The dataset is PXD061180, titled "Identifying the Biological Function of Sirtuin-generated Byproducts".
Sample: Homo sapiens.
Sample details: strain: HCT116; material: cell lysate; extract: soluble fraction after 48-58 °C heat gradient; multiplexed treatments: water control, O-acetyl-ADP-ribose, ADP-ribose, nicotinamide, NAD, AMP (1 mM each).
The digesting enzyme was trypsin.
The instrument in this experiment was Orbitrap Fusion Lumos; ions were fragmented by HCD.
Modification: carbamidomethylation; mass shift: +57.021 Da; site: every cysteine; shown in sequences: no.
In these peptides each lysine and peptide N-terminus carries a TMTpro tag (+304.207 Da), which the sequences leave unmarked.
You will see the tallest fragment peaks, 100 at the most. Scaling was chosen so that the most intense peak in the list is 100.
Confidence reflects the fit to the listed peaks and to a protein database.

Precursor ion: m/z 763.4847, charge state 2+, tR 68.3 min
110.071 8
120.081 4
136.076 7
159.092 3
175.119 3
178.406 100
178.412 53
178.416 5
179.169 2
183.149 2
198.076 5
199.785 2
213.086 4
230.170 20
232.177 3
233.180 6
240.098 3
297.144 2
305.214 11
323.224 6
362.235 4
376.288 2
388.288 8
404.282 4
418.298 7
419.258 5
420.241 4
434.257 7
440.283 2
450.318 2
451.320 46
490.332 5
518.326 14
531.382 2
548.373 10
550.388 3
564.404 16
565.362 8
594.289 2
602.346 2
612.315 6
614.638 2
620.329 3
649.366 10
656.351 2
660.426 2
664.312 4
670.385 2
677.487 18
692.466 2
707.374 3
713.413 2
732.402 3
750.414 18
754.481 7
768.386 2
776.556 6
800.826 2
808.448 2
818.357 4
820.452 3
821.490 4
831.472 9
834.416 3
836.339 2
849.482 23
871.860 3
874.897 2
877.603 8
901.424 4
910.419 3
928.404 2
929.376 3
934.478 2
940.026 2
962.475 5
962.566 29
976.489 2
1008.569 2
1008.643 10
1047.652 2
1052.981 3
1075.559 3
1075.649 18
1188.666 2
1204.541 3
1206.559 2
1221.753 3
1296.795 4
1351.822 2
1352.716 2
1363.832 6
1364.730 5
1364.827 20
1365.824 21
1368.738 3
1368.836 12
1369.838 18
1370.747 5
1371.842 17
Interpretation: GGVMTVLIK - 99%
Molecular formula: C57[13C]14H126N12[15N]4O17S | Backbone bonds with an ion: 8 of 8 | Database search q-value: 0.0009 | Protein: Heat shock cognate 71 kDa protein (HSPA8, P11142) | Location: 407-415 | Termini: one end was not made by the enzyme | Order not shown by the fragments: none
Peak identities: 305.214 [cleaved tag], 362.235 [b1], 419.258 [b2], 451.320 [y1], 490.332 [a3], 518.326 [b3], 564.404 [y2], 649.366 [b4], 677.487 [y3], 732.402 [b5-H2O], 750.414 [b5], 754.481 [prec-H2O 2+], 776.556 [y4], 821.490 [a6], 831.472 [b6-H2O], 849.482 [b6], 877.603 [y5], 962.566 [b7], 1008.643 [y6], 1047.652 [a8], 1075.649 [b8]